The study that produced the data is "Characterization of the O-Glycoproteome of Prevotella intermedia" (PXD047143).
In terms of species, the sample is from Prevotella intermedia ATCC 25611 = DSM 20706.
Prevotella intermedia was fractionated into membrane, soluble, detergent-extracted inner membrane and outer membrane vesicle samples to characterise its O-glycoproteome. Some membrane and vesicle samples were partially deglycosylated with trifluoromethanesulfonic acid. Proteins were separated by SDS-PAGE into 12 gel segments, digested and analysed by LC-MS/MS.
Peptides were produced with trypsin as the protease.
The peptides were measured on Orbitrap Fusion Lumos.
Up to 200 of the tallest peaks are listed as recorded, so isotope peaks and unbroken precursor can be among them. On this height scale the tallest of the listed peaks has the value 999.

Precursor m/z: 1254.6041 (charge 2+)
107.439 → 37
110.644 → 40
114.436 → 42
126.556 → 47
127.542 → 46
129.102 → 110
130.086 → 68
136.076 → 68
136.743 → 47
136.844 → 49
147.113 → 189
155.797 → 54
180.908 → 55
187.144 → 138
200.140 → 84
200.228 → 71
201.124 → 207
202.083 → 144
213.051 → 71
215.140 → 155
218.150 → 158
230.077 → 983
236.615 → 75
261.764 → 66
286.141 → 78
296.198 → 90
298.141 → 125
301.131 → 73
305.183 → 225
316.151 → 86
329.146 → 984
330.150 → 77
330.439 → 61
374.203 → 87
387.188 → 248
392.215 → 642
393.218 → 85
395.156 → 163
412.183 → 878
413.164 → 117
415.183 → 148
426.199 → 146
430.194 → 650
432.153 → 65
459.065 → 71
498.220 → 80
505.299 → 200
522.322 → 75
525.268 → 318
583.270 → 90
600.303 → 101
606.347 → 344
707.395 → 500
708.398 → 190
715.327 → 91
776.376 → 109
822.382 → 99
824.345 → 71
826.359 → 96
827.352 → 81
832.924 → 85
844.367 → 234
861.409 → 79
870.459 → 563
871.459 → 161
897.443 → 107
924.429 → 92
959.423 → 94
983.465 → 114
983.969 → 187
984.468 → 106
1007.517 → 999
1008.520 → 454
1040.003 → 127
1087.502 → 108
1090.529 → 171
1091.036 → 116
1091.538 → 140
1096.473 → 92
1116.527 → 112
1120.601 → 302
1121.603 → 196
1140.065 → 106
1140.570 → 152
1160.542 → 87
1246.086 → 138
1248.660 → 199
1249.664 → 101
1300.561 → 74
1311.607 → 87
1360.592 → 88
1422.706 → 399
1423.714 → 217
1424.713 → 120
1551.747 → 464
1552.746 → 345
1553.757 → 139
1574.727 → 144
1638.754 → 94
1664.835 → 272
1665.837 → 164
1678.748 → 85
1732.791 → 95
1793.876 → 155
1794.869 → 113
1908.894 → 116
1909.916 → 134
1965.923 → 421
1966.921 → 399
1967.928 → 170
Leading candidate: NDVTLGDEIEC[+71.0371]QIHYTTISSAK (probable)
Formula: C106H170N28O40S; Calculated mass: 2507.1850 Da; Share of listed intensity explained: 86%; Cleavages seen: 20 of 21; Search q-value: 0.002; Precursor neutral mass: 2507.194 Da; Residues whose order the peaks leave open: N1-D2
Assigned peaks: 147.113 -> y1; 218.150 -> y2; 305.183 -> y3; 392.215 -> y4; 505.299 -> y5; 606.347 -> y6; 707.395 -> y7; 870.459 -> y8; 1007.517 -> y9; 1120.601 -> y10; 1248.660 -> y11; 1422.706 -> y12; 1551.747 -> y13; 776.376 -> y13(2+); 1664.835 -> y14; 832.924 -> y14(2+); 1793.876 -> y15; 897.443 -> y15(2+); 1908.894 -> y16; 1965.923 -> y17; 983.465 -> y17(2+); 1040.003 -> y18(2+); 1090.529 -> y19(2+); 1140.065 -> y20(2+); 230.077 -> b2; 329.146 -> b3; 430.194 -> b4; 600.303 -> b6; 715.327 -> b7; 844.367 -> b8; 1638.754 -> b14; 129.102 -> y1-H2O; 130.086 -> y1-NH3; 200.140 -> y2-H2O; 201.124 -> y2-NH3; 374.203 -> y4-H2O; 213.051 -> b2-NH3; 412.183 -> b4-H2O; 413.164 -> b4-NH3; 525.268 -> b5-H2O; 583.270 -> b6-NH3; 826.359 -> b8-H2O; 202.083 -> a2; 1246.086 -> parent-NH3(2+); 187.144 -> TL-CO internal; 215.140 -> TL internal; 286.141 -> LGD internal; 298.141 -> DVT-H2O internal; 301.131 -> HY internal; 316.151 -> DVT internal; 387.188 -> TLGD internal; 415.183 -> LGDE internal; 432.153 -> EC[+71.0371]Q internal; 136.076 -> immonium Y; 330.150 -> b3 isotope; 393.218 -> y4 isotope; 708.398 -> y7 isotope; 871.459 -> y8 isotope; 983.969 -> y17(2+) isotope; 984.468 -> y17(2+) 2nd isotope; 1008.520 -> y9 isotope; 1091.036 -> y19(2+) isotope; 1091.538 -> y19(2+) 2nd isotope; 1121.603 -> y10 isotope; 1140.570 -> y20(2+) isotope; 1249.664 -> y11 isotope; 1423.714 -> y12 isotope; 1424.713 -> y12 2nd isotope; 1552.746 -> y13 isotope; 1553.757 -> y13 2nd isotope; 1665.837 -> y14 isotope; 1794.869 -> y15 isotope; 1966.921 -> y17 isotope; 1967.928 -> y17 2nd isotope